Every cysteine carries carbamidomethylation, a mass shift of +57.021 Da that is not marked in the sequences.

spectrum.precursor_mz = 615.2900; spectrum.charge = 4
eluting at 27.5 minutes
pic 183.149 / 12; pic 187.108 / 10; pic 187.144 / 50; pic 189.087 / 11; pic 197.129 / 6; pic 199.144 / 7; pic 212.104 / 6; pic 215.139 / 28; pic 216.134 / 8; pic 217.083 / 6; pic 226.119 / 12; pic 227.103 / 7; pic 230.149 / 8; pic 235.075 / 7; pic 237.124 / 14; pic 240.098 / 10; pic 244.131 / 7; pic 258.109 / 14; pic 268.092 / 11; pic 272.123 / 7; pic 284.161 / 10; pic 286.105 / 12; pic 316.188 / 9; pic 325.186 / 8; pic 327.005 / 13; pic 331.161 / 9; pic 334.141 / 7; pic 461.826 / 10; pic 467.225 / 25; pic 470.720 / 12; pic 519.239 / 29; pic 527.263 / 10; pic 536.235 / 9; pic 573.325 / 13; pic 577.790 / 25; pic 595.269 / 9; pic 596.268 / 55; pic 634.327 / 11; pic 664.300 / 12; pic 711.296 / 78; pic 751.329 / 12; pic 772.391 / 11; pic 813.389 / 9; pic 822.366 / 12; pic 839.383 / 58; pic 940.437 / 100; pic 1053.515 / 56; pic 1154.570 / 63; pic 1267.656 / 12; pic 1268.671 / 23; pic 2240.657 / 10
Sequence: no confident match

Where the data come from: Digestion was done with trypsin. The instrument was Q Exactive, and the fragmentation method was HCD.